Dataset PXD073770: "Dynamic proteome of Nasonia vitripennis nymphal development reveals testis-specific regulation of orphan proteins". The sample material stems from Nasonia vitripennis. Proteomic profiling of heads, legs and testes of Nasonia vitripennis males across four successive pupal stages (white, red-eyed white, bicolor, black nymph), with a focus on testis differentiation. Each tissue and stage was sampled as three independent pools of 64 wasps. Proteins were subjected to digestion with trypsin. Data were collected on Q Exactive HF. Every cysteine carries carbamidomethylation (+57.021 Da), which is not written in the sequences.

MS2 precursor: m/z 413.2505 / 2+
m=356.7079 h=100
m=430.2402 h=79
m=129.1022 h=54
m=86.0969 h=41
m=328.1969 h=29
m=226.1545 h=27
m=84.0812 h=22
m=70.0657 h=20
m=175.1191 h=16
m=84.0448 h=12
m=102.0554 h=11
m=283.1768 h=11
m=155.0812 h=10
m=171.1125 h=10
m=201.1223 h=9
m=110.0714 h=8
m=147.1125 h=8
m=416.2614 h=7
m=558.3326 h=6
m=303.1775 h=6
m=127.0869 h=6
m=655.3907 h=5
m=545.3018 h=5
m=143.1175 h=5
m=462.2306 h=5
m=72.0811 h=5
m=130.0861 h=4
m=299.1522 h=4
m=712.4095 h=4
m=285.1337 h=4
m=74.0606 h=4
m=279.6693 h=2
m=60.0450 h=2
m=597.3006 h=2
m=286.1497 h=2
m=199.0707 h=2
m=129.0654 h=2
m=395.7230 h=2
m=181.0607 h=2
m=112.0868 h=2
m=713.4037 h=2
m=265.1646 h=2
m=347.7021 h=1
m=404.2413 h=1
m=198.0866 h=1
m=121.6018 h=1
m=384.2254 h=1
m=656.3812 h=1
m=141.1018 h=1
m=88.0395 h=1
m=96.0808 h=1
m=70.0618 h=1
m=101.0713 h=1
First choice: IGPKPASR 98%
Calculated monoisotopic mass: 824.4868 Da
Mass error: -0.5 ppm
Explained intensity: 70%
Observed mass: 824.486 Da
Residues the ladder does not order: P5-S7
Fragment ions: immonium S 60.0450, immonium P 70.0657, immonium K-NH3 84.0812, immonium L/I 86.0969, immonium R-NH3 112.0868, internal GP-CO 127.0869, a2 143.1175, internal GP 155.0812, b2 171.1125, y1 175.1191, internal PK 226.1545, y5++ 279.6693, internal GPK 283.1768, y6++ 328.1969, y7-H2O++ 347.7021, y7++ 356.7079, internal KPAS 384.2254, precursor-H2O++ 404.2413, y4 430.2402, y5 558.3326, y6 655.3907, y7 712.4095